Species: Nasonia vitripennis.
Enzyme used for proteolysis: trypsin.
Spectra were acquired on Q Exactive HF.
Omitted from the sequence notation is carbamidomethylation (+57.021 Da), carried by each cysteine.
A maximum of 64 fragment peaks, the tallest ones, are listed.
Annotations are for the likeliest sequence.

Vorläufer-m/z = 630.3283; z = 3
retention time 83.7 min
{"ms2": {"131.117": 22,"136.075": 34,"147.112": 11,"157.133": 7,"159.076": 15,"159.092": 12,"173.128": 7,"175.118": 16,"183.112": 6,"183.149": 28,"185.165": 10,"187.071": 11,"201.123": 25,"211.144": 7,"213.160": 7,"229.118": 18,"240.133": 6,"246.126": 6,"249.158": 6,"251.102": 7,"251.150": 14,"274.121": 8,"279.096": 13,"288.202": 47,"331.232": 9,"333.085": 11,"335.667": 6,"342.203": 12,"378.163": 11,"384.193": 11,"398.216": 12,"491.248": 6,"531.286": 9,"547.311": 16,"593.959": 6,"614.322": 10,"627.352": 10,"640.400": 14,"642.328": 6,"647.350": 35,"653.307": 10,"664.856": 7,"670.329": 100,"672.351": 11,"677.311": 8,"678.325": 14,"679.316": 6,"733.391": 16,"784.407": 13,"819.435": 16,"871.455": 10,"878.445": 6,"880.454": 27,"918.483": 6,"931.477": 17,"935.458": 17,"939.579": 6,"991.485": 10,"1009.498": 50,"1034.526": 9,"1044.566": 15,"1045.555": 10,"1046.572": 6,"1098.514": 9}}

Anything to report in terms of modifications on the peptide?
No.

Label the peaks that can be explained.
670.329: b6
1009.498: b9
880.454: b8
201.123: y2-NH3
547.311: y5
733.391: y6
251.150: b2
159.092: imm W
398.216: b3
384.193: b7 2+
147.112: y1
653.307: b6-NH3
991.485: b9-H2O
331.232: y3
642.328: a6
335.667: b6 2+

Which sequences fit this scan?
LHFTGNPIEFWSEIAK
Estimated confidence: probable, 90%

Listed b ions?
b2, b3, b6, b7, b8 and b9.

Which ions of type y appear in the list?
y1, y3, y5 and y6.

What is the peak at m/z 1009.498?
The ion at m/z 1009.498 is b9, corresponding to the first 9 residues (LHFTGNPIE), charge 1+.